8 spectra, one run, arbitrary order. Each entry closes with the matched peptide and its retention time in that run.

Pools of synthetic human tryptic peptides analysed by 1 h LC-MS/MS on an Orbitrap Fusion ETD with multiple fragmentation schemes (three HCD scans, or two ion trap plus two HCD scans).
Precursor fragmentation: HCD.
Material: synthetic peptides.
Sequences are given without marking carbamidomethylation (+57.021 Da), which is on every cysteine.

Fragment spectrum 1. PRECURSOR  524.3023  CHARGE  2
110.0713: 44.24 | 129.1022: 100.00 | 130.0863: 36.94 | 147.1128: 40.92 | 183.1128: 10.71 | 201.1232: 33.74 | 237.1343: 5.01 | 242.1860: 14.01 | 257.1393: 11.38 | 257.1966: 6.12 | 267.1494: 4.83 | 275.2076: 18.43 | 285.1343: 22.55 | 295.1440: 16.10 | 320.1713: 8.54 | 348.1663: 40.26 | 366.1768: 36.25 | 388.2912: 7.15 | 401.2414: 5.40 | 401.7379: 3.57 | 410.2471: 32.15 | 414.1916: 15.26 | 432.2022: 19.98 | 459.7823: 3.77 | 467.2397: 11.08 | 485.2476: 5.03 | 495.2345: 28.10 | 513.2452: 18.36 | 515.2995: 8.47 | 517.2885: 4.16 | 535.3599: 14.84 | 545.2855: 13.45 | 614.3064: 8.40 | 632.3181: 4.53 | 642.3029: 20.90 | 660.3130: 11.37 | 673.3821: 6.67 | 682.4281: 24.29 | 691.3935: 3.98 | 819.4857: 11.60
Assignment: EVHFFLKK, very strong
Fragment annotation: 110.07 imm H; 129.10 y1-H2O; 130.09 y1-NH3; 147.11 y1; 201.12 a2; 237.13 internal-VH; 242.19 internal-LK; 257.14 internal-HF-CO; 257.20 y2-H2O; 267.15 internal-FF-CO; 275.21 y2; 285.13 internal-HF; 295.14 internal-FF; 348.17 b3-H2O; 366.18 b3; 388.29 y3; 401.74 y6-NH3 2+; 410.25 y6 2+; 432.20 internal-HFF; 459.78 y7 2+; 485.25 a4; 495.23 b4-H2O; 513.25 b4; 515.30 precursor-H2O 2+; 535.36 y4; 545.29 internal-HFFL; 632.32 a5; 642.30 b5-H2O; 660.31 b5; 682.43 y5; 819.49 y6
RT (min): 27.1

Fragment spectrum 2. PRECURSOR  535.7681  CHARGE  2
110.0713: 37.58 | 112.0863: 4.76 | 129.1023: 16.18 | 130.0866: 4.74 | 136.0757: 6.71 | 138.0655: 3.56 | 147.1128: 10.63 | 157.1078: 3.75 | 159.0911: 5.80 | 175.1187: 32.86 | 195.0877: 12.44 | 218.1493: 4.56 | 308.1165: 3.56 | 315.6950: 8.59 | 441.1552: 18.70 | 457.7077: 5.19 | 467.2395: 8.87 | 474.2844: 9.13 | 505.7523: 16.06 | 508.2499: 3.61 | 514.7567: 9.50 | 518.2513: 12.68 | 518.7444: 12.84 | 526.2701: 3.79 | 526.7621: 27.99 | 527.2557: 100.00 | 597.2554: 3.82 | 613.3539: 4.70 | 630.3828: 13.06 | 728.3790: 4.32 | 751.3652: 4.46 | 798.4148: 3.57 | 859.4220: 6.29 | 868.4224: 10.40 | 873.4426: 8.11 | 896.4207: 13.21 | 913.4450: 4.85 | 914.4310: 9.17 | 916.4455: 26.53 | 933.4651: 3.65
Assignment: HGMDRLWR, very strong
Fragment annotation: 110.07 imm H; 112.09 imm R-NH3; 157.11 y1-H2O; 159.09 imm W; 175.12 y1; 195.09 b2; 308.12 b3-H2O; 315.70 y4 2+; 441.16 b4; 467.24 y7 2+; 474.28 y3; 526.76 precursor-H2O 2+; 527.26 precursor-NH3 2+; 597.26 b5; 613.35 y4-NH3; 630.38 y4; 728.38 y5-NH3; 859.42 y6-NH3; 868.42 a7; 896.42 b7; 916.45 y7-NH3; 933.47 y7
RT (min): 23.6

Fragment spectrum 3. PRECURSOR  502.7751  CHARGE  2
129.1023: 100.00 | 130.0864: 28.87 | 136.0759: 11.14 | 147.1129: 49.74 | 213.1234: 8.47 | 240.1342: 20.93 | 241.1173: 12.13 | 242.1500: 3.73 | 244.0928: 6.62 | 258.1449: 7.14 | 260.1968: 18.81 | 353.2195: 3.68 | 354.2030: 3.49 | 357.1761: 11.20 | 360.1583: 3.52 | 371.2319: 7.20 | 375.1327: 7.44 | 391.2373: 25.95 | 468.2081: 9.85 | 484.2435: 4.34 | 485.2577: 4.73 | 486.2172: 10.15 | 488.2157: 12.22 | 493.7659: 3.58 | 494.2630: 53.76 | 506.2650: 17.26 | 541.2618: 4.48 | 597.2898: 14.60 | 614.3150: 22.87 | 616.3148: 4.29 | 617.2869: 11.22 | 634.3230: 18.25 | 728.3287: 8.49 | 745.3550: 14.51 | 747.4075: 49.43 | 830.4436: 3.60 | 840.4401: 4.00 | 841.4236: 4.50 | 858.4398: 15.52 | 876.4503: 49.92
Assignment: KEIQDMLK, very strong
Fragment annotation: 129.10 y1-H2O; 130.09 y1-NH3; 147.11 y1; 240.13 b2-H2O; 241.12 b2-NH3; 242.15 internal-IQ; 244.09 internal-QD; 258.14 b2; 260.20 y2; 353.22 b3-H2O; 354.20 b3-NH3; 357.18 internal-IQD; 360.16 internal-DML; 371.23 b3; 375.13 internal-QDM; 391.24 y3; 486.22 internal-EIQD; 488.22 internal-IQDM; 493.77 precursor-H2O 2+; 494.26 precursor-NH3 2+; 506.27 y4; 597.29 b5-NH3; 614.32 b5; 616.31 y5-H2O; 634.32 y5; 728.33 b6-NH3; 745.36 b6; 747.41 y6; 830.44 a7; 858.44 b7; 876.45 y7
RT (min): 26.5

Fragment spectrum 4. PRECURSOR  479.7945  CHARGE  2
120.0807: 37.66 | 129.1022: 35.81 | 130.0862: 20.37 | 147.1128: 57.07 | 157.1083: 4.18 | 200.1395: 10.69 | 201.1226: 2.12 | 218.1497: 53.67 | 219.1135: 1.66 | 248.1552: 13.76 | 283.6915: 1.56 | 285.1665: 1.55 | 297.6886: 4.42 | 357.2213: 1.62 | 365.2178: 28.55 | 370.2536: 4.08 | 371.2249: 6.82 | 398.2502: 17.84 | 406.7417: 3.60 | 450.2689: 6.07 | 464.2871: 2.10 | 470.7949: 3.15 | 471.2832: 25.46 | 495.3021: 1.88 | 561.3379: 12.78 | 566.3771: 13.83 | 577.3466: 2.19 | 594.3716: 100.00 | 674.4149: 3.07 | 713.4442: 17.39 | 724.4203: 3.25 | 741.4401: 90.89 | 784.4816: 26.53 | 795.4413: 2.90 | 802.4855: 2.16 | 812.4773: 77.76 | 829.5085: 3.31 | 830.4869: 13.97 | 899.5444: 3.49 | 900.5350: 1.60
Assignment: RQLPVFAK, very strong
Fragment annotation: 120.08 imm F; 129.10 y1-H2O; 130.09 y1-NH3; 147.11 y1; 200.14 y2-H2O; 201.12 y2-NH3; 218.15 y2; 219.11 internal-FA; 248.16 b4 2+; 285.17 b2; 297.69 b5 2+; 365.22 y3; 370.25 a3; 371.22 b6 2+; 398.25 b3; 406.74 b7 2+; 464.29 y4; 471.28 precursor-NH3 2+; 495.30 b4; 561.34 y5; 566.38 a5; 577.35 b5-NH3; 594.37 b5; 713.44 a6; 724.42 b6-NH3; 741.44 b6; 784.48 a7; 802.49 y7; 812.48 b7
RT (min): 25.6

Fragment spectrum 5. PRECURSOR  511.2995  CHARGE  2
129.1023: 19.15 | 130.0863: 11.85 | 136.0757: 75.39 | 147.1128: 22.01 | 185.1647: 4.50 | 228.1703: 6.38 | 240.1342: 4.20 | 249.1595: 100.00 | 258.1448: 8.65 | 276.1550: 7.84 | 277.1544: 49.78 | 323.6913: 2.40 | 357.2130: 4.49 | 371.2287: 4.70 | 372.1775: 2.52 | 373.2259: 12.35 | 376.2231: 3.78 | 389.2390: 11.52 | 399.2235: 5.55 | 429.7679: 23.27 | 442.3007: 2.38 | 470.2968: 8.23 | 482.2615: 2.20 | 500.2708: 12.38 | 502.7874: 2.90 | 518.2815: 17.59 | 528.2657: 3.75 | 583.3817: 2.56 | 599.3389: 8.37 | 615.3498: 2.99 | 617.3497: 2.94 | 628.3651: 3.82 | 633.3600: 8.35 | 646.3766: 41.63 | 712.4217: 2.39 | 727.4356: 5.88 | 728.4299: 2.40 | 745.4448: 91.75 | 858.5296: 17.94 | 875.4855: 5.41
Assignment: YLVKEIEK, very strong
Fragment annotation: 129.10 y1-H2O; 130.09 y1-NH3; 136.08 imm Y; 147.11 y1; 228.17 internal-VK; 249.16 a2; 258.14 y2-H2O; 276.16 y2; 277.15 b2; 323.69 y5 2+; 357.21 internal-VKE; 371.23 y3-H2O; 372.18 internal-EIE; 373.23 y6 2+; 376.22 b3; 389.24 y3; 429.77 y7 2+; 470.30 internal-LVKE; 500.27 y4-H2O; 502.79 precursor-NH3 2+; 518.28 y4; 615.35 b5-H2O; 628.37 y5-H2O; 633.36 b5; 646.38 y5; 727.44 y6-H2O; 728.43 b6-H2O; 745.44 y6; 858.53 y7; 875.49 b7
RT (min): 22.4

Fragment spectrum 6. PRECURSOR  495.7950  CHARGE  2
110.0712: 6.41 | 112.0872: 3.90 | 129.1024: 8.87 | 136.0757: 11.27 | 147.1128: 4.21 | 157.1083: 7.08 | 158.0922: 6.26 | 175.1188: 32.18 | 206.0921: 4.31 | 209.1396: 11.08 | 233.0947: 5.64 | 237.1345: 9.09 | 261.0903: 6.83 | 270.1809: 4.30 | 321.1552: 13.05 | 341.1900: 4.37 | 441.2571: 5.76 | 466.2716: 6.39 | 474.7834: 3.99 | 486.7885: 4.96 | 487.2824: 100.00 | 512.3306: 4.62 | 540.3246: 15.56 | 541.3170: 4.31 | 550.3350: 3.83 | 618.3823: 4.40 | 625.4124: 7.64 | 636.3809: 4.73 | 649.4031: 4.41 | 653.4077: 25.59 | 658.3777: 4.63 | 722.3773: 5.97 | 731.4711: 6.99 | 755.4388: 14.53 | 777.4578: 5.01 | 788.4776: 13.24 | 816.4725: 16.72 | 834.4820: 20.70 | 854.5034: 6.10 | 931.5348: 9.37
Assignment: RGQVVLYR, very strong
Fragment annotation: 112.09 imm R-NH3; 136.08 imm Y; 157.11 y1-H2O; 158.09 y1-NH3; 175.12 y1; 321.16 y2-NH3; 441.26 b4; 486.79 precursor-H2O 2+; 487.28 precursor-NH3 2+; 512.33 a5; 540.32 b5; 550.34 y4; 625.41 a6; 636.38 b6-NH3; 649.40 y5; 653.41 b6; 777.46 y6; 788.48 a7; 816.47 b7; 834.48 y7
RT (min): 20.5

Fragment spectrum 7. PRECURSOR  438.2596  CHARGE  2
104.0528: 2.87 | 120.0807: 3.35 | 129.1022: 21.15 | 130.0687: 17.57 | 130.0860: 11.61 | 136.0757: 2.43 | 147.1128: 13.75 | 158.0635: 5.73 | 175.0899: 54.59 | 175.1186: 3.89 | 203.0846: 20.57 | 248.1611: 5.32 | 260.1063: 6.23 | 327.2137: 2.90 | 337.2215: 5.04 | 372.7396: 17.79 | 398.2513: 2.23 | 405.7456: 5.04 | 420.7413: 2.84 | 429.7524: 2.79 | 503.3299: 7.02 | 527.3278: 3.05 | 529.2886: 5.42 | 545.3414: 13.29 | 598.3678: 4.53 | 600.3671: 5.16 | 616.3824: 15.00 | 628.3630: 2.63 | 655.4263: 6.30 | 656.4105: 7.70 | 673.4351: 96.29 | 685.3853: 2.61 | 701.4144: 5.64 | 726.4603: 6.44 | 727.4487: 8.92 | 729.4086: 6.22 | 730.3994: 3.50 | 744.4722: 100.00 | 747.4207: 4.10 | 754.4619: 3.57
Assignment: MAGIRVTK, very strong
Fragment annotation: 104.05 imm M; 129.10 y1-H2O; 130.09 y1-NH3; 147.11 y1; 175.09 a2; 203.08 b2; 248.16 y2; 260.11 b3; 327.21 internal-GIR; 337.22 y6 2+; 372.74 y7 2+; 398.25 internal-AGIR; 503.33 y4; 529.29 b5; 600.37 a6; 628.36 b6; 655.43 y6-H2O; 656.41 y6-NH3; 673.44 y6; 701.41 a7; 726.46 y7-H2O; 727.45 y7-NH3; 729.41 b7; 744.47 y7
RT (min): 19.5

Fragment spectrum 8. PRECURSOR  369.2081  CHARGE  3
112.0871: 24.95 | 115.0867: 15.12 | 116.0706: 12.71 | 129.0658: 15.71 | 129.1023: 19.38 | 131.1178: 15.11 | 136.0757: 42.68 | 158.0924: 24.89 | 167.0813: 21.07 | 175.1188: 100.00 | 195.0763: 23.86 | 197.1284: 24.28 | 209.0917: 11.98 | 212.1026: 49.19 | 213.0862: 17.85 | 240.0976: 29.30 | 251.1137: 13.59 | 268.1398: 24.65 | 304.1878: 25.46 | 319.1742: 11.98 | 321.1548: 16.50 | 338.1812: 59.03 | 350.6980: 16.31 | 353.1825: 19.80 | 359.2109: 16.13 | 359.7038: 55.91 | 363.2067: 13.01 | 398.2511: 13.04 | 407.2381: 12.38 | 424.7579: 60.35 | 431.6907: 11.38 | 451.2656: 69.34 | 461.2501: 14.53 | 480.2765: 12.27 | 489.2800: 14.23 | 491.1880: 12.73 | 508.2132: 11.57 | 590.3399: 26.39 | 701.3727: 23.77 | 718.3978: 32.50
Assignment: QELQRLYR, very strong
Fragment annotation: 112.09 imm R-NH3; 136.08 imm Y; 158.09 y1-NH3; 175.12 y1; 240.10 b2-H2O; 304.19 y4 2+; 319.17 b5-H2O 2+; 321.15 y2-NH3; 338.18 y2; 353.18 b3-H2O; 359.70 y5-NH3 2+; 363.21 precursor-H2O 3+; 398.25 internal-LQR; 424.76 y6 2+; 451.27 y3; 480.28 y7-H2O 2+; 489.28 y7 2+; 590.34 y4-NH3; 718.40 y5-NH3
RT (min): 21.6